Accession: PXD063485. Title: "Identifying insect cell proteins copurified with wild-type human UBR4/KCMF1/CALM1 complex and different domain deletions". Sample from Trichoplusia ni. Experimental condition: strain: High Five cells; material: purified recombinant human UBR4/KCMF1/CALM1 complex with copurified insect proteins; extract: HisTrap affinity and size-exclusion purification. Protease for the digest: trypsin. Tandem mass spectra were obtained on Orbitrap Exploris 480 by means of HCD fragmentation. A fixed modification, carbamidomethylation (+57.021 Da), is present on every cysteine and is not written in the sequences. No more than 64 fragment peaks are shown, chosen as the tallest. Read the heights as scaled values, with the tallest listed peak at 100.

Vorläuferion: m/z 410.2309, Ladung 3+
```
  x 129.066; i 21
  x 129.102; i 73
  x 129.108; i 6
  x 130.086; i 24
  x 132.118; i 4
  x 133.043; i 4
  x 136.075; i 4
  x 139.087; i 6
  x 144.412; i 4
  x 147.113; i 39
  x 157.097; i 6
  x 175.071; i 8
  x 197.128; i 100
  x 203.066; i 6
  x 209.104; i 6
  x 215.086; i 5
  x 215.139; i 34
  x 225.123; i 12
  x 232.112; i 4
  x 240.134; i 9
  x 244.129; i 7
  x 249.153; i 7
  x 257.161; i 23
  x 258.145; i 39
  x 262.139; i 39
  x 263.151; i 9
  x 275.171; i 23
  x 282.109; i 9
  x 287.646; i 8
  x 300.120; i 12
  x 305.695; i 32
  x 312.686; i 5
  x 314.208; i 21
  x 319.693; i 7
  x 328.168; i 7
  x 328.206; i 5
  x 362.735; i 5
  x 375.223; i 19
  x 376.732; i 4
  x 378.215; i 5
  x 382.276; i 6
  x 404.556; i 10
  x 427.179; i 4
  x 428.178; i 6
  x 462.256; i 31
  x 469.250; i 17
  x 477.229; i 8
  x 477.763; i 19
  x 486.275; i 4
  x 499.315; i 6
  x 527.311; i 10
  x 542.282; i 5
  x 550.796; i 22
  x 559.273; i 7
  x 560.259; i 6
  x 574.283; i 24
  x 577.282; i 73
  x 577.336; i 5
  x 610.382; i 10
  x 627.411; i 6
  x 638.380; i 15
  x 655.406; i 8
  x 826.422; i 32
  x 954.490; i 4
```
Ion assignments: 147.113 = y(1), 275.171 = y(2), 477.229 = y(4), 574.283 = y(5), 287.646 = y(5)++, 550.796 = y(9)++, 655.406 = b(5), 328.206 = b(5)++, 376.732 = b(6)++, 477.763 = b(8)++, 129.102 = y(1)-H2O, 130.086 = y(1)-NH3, 257.161 = y(2)-H2O, 258.145 = y(2)-NH3, 542.282 = y(9)-NH3++, 263.151 = b(4)-NH3++, 638.380 = b(5)-NH3, 319.693 = b(5)-NH3++, 469.250 = b(8)-NH3++, 627.411 = a(5), 404.556 = prec-NH3+++, 282.109 = internal-PSD-H2O, 300.120 = internal-PSD, 428.178 = internal-PSDQ, 527.311 = internal-WRAL
Likeliest peptide: KWRALPSDQK
Match confidence: 99%
Modified residues: none; Molecular formula: C55H89N17O15; Calculated monoisotopic mass: 1227.6724 Da; Share of listed intensity explained: 42%; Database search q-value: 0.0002; Organism: Trichoplusia ni; Observed mass: 1227.671 Da; Order taken from the database: W2-L5, S7-D8